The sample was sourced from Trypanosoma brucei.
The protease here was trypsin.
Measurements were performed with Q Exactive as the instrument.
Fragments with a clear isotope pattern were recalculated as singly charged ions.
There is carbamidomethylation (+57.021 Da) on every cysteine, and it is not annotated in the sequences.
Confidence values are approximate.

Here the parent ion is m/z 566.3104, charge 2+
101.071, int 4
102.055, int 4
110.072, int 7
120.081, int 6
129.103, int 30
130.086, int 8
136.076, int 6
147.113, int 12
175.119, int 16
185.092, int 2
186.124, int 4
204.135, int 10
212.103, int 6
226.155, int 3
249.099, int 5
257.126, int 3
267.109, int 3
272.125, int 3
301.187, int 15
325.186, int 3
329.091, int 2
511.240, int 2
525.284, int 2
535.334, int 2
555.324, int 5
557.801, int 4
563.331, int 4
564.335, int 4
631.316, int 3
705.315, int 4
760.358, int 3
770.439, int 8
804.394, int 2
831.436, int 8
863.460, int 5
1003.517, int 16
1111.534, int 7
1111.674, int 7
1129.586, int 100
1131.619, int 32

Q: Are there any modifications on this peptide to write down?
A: Nope.

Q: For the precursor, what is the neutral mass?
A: 1130.606 Da, the result of (m/z minus 1.00728) times 2.

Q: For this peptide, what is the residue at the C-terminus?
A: Lysine, i.e. K.

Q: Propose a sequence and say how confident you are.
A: {"KPNLYTNPGK": "99%"}

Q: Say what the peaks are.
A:
147.113 y1
204.135 y2
301.187 y3
1003.517 y9
226.155 b2
831.436 b7
129.103 y1-H2O
130.086 y1-NH3
186.124 y2-H2O
557.801 p-NH3++
1131.619 p
325.186 int. PNL
136.076 imm(Y)

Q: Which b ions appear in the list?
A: b2 and b7.

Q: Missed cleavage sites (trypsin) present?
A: Missed sites: 0.

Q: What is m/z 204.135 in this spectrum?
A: The m/z 204.135 peak is y2, meaning the last 2 residues (GK), charge 1+.

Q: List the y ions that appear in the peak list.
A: y1, y2, y3 and y9.